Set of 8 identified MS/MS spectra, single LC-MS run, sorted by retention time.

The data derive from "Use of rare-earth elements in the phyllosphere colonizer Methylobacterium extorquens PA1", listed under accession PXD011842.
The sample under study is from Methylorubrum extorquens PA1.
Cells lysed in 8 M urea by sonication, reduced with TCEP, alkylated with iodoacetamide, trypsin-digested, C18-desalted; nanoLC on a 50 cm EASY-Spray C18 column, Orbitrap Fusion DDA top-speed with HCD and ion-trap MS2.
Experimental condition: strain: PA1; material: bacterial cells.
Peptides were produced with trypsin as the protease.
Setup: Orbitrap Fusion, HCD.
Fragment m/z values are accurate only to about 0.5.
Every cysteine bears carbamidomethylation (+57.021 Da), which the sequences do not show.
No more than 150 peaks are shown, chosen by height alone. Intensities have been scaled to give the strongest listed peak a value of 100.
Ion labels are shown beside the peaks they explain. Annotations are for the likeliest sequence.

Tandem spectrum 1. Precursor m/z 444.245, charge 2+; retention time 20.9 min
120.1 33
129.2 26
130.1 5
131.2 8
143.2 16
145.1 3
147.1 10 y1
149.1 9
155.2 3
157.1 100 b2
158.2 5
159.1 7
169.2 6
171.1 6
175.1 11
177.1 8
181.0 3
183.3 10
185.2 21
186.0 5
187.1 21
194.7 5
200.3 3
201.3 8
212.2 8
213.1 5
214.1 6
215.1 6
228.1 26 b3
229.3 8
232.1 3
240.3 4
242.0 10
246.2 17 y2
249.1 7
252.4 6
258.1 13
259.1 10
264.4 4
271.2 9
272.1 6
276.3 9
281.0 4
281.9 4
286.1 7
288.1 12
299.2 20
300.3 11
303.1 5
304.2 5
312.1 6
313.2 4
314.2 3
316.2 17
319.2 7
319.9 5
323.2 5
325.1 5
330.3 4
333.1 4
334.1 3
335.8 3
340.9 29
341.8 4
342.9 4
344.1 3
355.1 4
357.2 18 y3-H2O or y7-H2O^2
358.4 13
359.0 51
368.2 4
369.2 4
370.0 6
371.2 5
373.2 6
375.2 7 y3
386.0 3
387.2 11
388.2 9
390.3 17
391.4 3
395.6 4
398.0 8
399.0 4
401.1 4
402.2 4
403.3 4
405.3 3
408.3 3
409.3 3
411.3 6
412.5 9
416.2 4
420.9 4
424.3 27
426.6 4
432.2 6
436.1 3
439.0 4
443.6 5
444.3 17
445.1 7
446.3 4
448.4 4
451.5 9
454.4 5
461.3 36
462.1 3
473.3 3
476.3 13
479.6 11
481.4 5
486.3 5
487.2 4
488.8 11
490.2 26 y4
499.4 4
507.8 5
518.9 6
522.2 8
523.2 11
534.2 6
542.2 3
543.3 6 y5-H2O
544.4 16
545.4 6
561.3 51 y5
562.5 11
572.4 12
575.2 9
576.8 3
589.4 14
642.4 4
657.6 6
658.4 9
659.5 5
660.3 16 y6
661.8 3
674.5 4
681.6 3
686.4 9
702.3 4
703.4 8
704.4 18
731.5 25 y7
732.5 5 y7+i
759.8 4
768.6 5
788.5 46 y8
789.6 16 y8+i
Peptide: VGAVADEVK (confidence 99%)
Elemental formula: C38H66N10O14 | Monoisotopic mass: 886.4760 Da | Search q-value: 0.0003 | Organism: Methylorubrum extorquens

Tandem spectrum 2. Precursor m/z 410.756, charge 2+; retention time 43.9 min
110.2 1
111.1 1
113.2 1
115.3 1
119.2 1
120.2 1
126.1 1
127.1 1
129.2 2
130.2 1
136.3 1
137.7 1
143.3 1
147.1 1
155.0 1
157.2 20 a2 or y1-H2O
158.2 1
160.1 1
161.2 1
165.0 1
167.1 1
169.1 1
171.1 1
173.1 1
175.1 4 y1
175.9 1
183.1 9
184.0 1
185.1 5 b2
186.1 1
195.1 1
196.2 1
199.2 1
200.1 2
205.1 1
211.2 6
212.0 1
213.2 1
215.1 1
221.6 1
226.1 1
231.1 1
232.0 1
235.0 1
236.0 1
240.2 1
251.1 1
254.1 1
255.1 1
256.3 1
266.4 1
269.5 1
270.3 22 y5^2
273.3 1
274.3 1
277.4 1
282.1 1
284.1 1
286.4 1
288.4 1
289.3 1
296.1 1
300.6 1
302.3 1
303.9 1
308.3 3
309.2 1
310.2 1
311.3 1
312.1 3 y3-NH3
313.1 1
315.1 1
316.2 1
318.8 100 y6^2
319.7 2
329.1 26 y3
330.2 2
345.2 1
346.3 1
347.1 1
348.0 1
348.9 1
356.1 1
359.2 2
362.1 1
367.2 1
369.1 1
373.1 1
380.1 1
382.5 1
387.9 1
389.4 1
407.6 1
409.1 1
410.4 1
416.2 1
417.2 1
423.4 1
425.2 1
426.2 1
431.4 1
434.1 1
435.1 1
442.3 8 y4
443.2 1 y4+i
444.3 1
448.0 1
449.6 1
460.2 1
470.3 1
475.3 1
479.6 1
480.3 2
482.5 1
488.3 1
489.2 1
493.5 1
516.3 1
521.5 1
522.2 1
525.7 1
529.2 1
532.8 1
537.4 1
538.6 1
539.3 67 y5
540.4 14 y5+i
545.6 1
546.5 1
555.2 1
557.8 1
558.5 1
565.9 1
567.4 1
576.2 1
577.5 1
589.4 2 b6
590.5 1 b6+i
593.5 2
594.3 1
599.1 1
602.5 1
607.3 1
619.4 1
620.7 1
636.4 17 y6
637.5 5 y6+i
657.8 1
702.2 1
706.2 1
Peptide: ALPPLPGR (confidence 99%)
Elemental formula: C38H65N11O9 | Monoisotopic mass: 819.4967 Da | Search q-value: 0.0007 | Organism: Methylorubrum extorquens

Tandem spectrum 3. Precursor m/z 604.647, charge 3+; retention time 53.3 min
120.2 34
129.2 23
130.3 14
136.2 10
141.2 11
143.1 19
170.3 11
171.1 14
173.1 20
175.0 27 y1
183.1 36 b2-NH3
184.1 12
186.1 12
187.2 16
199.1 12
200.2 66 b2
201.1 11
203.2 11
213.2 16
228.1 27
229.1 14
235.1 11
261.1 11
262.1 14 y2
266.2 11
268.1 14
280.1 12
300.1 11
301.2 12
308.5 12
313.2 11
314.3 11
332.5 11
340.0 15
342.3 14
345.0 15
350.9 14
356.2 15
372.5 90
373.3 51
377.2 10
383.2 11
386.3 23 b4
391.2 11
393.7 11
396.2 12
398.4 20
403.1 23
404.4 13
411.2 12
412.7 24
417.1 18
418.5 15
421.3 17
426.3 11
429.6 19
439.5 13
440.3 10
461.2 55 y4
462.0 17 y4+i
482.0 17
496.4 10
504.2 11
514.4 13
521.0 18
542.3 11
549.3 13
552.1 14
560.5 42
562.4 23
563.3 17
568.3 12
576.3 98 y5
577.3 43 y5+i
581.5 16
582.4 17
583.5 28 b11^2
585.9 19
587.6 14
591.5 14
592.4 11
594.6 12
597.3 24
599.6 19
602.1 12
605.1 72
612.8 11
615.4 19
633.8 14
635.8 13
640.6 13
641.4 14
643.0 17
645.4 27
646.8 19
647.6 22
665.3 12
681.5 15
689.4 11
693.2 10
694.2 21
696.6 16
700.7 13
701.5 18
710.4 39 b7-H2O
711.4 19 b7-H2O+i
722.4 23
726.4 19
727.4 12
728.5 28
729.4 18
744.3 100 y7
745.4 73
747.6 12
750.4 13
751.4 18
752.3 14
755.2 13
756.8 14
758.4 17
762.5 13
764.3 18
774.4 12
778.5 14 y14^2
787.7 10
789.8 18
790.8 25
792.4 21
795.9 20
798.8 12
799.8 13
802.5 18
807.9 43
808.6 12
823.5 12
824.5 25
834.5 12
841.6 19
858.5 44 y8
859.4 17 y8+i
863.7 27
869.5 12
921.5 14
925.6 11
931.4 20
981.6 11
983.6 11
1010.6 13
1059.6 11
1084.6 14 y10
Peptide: AQGEQTILINPADAQSR (confidence 99%)
Elemental formula: C75H126N24O28 | Monoisotopic mass: 1810.9173 Da | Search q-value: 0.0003

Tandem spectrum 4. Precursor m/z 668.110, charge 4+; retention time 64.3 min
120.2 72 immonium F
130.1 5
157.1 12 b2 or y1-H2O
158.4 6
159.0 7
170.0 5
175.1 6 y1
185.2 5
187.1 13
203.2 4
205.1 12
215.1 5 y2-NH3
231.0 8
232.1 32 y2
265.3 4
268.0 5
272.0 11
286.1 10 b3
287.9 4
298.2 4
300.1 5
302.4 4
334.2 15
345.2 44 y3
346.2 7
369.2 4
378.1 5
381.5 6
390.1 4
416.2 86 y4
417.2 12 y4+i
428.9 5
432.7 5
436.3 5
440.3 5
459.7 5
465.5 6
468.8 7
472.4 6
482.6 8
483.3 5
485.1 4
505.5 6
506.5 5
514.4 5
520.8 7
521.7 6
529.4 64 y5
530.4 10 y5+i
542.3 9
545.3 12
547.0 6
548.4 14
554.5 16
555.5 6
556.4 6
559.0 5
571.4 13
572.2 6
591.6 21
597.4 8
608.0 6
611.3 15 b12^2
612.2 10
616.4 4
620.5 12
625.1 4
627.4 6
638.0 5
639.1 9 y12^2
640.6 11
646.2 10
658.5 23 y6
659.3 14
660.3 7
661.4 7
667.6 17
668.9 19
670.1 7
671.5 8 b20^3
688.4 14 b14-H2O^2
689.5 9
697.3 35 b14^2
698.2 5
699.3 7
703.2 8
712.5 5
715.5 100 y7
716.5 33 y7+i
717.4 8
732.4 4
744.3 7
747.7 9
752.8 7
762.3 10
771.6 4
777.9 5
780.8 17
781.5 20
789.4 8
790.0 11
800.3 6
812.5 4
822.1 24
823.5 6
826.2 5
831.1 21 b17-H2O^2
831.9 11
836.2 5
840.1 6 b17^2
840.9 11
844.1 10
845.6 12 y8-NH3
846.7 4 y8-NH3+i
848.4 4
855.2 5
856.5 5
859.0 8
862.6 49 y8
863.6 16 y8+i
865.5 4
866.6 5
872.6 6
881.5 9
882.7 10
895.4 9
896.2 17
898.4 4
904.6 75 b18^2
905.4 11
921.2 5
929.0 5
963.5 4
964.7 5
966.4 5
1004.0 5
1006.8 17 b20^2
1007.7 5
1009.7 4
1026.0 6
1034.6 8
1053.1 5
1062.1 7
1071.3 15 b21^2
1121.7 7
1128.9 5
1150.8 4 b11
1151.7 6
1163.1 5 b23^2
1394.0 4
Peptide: VGEPVKKGEIIADGPSTEFGELALGR (confidence 99%)
Elemental formula: C118H193N31O39 | Monoisotopic mass: 2668.4072 Da | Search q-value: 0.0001 | Organism: Methylorubrum extorquens

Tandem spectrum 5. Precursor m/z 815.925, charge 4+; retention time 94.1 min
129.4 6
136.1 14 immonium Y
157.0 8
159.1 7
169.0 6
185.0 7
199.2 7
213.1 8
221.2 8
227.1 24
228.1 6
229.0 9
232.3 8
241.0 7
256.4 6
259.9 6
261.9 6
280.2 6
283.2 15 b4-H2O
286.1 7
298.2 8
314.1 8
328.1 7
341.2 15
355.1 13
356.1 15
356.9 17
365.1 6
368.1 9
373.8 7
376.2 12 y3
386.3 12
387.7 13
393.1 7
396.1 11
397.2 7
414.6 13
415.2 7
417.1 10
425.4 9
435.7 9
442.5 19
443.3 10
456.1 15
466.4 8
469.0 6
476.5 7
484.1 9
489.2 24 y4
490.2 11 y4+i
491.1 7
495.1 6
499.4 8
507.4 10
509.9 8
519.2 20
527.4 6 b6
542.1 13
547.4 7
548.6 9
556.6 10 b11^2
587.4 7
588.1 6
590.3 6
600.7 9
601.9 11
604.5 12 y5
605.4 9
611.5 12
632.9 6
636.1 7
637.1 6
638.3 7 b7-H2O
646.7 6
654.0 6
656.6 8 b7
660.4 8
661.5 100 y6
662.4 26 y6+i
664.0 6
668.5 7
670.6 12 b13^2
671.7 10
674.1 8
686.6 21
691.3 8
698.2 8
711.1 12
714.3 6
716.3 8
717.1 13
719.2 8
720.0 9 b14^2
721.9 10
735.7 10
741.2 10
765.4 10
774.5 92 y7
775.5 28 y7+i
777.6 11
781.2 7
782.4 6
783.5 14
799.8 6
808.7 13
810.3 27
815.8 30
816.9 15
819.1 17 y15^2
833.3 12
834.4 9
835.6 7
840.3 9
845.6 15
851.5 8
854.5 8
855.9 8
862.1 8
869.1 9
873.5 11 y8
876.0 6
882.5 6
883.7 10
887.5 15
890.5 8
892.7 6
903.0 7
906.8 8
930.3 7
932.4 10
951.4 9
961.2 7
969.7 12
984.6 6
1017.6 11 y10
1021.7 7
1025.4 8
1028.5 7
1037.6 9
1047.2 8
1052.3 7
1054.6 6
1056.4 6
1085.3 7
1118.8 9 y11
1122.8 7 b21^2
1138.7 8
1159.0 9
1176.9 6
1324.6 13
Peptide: GGSVLLEPVMKVEVVSPEEYTGSVIGDLNSR (confidence 99%)
Elemental formula: C142H234N36O49S | Monoisotopic mass: 3259.6646 Da | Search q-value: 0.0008 | Organism: Methylorubrum extorquens

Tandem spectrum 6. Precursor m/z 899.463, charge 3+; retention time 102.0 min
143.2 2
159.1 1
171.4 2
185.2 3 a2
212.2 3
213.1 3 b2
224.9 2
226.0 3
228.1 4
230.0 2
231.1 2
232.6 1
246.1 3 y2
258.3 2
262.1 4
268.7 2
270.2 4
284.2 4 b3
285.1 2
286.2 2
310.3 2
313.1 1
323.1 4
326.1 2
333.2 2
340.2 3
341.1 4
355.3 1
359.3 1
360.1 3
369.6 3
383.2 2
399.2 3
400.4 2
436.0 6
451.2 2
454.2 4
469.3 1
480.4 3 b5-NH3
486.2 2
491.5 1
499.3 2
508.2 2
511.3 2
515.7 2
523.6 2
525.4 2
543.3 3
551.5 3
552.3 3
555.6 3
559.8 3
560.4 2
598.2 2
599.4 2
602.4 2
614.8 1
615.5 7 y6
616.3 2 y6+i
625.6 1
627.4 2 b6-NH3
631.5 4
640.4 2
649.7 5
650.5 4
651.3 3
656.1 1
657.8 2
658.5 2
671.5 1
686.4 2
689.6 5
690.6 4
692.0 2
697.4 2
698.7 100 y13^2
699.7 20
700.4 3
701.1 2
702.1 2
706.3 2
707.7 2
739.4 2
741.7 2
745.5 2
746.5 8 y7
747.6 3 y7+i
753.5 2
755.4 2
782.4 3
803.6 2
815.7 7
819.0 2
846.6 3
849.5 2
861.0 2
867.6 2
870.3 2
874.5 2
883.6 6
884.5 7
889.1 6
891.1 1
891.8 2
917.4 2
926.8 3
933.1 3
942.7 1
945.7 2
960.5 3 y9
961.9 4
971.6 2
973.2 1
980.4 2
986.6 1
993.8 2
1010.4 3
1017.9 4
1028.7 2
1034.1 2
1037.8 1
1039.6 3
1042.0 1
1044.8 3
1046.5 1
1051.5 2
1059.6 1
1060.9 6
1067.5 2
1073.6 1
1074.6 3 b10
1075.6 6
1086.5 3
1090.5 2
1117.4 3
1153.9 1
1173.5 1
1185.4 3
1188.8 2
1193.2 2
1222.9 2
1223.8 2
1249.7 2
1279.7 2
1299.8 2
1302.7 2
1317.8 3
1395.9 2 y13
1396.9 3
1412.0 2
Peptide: VLAVNFADDELNPPQLDVMNAALAR (confidence 90%)
Elemental formula: C118H190N32O38S | Monoisotopic mass: 2695.3640 Da | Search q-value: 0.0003

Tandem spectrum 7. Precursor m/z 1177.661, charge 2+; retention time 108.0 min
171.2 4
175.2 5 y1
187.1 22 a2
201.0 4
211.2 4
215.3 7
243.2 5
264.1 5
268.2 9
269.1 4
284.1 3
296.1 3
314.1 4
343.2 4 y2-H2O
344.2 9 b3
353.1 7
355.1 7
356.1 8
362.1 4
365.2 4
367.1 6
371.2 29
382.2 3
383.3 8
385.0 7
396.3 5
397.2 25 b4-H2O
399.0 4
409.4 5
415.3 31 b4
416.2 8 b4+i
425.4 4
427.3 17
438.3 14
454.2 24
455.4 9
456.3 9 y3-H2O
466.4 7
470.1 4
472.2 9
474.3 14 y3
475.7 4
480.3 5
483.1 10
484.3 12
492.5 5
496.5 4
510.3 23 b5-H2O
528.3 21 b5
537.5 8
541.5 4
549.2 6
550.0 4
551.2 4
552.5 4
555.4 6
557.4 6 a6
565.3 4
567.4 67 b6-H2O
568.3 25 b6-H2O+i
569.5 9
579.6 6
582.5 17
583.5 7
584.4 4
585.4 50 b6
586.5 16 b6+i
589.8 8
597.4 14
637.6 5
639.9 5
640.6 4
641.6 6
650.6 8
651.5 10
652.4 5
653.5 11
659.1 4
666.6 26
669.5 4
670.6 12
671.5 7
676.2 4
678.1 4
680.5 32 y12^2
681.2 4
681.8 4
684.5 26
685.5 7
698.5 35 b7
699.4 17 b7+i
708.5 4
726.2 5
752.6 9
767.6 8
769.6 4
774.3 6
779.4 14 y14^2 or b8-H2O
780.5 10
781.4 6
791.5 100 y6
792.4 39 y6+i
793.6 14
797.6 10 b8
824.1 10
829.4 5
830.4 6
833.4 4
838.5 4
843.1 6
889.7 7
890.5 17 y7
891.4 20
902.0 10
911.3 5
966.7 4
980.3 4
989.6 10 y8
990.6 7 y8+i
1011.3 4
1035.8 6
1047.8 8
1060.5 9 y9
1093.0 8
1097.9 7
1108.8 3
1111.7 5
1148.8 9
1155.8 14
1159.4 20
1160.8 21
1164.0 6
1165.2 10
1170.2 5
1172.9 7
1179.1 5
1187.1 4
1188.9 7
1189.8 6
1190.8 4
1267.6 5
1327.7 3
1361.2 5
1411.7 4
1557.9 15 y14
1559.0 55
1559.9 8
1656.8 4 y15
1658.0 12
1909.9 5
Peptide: TIEALGIVPTAVEAVVPGYLWR (confidence 99%)
Elemental formula: C111H176N26O30 | Monoisotopic mass: 2353.3046 Da | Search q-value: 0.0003

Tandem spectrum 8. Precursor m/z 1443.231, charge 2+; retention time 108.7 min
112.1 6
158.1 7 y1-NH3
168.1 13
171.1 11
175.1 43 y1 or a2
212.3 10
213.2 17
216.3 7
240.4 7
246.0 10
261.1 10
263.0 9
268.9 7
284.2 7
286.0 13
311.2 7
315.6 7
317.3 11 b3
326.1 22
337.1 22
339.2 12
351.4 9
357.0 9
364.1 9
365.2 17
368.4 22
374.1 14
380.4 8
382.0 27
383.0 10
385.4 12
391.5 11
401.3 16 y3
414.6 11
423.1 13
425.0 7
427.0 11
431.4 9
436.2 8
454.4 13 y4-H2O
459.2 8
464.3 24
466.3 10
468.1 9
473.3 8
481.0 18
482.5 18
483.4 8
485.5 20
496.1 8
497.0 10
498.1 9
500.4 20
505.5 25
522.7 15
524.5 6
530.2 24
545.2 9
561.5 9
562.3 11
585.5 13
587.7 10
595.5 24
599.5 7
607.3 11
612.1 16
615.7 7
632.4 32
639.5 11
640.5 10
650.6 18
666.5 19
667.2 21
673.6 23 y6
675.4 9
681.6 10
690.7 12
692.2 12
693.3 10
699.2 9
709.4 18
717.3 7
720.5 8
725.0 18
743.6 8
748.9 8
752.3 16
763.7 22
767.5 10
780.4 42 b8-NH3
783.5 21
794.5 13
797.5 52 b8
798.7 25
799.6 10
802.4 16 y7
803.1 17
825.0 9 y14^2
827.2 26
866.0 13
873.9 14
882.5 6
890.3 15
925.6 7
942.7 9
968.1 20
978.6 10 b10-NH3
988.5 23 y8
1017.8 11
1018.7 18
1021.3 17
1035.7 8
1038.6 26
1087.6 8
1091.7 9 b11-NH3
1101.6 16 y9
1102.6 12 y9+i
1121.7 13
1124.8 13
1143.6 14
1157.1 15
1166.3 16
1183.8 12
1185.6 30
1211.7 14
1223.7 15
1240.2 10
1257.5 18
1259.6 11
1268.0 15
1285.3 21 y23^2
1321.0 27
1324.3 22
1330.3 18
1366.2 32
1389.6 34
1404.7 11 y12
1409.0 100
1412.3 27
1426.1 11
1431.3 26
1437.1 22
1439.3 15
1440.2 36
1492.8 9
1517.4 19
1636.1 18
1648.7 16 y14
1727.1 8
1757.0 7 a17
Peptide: AMNPNGLVPTLEEDGFVLWESNAILR (confidence 98%)
Elemental formula: C129H201N33O40S | Monoisotopic mass: 2884.4429 Da | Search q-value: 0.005